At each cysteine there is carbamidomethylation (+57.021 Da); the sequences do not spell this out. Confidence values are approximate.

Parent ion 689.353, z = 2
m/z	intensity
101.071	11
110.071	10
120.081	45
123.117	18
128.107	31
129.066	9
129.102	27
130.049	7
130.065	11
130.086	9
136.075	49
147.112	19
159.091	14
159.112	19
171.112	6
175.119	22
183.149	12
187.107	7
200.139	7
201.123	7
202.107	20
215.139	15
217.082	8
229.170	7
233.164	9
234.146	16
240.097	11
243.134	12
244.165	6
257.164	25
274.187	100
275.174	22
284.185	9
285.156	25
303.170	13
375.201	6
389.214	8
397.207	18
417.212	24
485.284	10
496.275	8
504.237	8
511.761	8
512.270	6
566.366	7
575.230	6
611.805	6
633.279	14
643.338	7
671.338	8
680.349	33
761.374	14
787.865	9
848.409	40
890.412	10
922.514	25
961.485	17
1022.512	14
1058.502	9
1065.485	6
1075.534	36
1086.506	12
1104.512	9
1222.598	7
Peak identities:
- 175.119: y1
- 274.187: y2
- 389.214: y3
- 504.237: y4
- 633.279: y5
- 761.374: y6
- 848.409: y7
- 961.485: y8
- 1075.534: y9
- 1222.598: y10
- 611.805: y10²⁺
- 303.170: b2
- 417.212: b3
- 1104.512: b9
- 257.164: y2-NH3
- 1058.502: y9-NH3
- 285.156: b2-H2O
- 1086.506: b9-H2O
- 128.107: a1
- 275.174: a2
- 680.349: precursor-H2O²⁺
- 201.123: internal-LS
- 375.201: internal-FNL
- 120.081: imm F
Candidate peptides:
- (ac)-LFNLSKEDDVR, leaning, 80%
Observed mass: 1376.691 Da

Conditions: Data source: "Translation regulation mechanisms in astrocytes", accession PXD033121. Sample source (organism): Mus musculus. Cleaved with trypsin. Instrument: Q Exactive HF; fragmentation: HCD.